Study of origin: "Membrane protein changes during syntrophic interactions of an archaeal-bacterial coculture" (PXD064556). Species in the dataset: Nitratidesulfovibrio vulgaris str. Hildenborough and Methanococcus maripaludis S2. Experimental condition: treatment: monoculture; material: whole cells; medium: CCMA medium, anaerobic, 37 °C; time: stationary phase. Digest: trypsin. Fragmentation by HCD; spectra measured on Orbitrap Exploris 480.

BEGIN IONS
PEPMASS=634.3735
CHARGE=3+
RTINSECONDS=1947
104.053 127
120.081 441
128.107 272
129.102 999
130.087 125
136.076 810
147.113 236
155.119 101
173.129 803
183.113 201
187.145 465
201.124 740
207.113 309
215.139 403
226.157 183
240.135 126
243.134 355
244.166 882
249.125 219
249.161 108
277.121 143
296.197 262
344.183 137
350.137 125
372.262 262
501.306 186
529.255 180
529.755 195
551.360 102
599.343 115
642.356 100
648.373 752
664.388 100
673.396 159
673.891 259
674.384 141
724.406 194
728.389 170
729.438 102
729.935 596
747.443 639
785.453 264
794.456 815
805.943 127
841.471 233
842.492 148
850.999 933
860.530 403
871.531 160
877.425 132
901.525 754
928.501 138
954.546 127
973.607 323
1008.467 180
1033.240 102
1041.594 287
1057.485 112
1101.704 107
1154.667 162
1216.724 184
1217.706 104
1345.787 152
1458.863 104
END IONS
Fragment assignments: y1 +K 147.113; y2 +P 244.166; y3 +K 372.262; y4 +E 501.306; y5 +F 648.373; y6 +V 747.443; y7 +L 860.530; y8 +L 973.607; y9 +K 1101.704; y9++ 551.360; y10 +D 1216.724; y11 +E 1345.787; y11++ 673.396; y12 +L 1458.863; y12++ 729.935; y13++ +E 794.456; y14++ +I 850.999; y15++ +T 901.525; b2 +VT 201.124; b8 928.501; b9 +L 1041.594; b10 +L 1154.667; y1-H2O 129.102; y1-NH3 130.087; y2-H2O 226.157; y6-H2O 729.438; y11-H2O++ 664.388; y13-H2O++ 785.453; y14-NH3++ 842.492; b2-H2O 183.113; b3-H2O 296.197; a2 173.129; TI-CO internal 187.145; TI internal 215.139; IE internal 243.134; FE-CO internal 249.125; FE internal 277.121; TIE internal 344.183; Imm-F 120.081; y11++ isotope 673.891
Hits: {"VTIELEDKLLVFEKPK": 0.99}
Mods: none | Elemental formula: C89H149N19O26 | Theoretical neutral mass: 1900.0921 Da | Error: +3.4 ppm | Bond coverage: 15 of 15 | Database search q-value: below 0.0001 | Observed mass: 1900.099 Da | Order not shown by the fragments: none